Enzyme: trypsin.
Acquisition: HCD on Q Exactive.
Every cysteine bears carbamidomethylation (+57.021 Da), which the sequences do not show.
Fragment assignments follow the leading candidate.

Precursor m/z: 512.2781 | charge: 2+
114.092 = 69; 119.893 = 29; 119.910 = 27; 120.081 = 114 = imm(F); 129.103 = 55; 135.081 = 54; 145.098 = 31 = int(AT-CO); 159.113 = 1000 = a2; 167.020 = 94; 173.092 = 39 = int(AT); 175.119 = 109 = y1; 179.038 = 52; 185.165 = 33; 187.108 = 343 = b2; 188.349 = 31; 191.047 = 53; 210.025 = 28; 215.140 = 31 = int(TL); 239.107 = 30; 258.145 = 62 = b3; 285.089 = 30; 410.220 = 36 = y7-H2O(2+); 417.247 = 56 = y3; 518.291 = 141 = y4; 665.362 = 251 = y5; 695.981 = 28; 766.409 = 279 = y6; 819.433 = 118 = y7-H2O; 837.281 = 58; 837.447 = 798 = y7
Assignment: SVATFTLER - firm
Chemical formula: C45H74N12O15
Calculated monoisotopic mass: 1022.5397 Da
Precursor mass error: +1.9 ppm
Explained intensity: 84%
Measured neutral mass: 1022.542 Da
Stretches of unproven order: S1-V2, L7-E8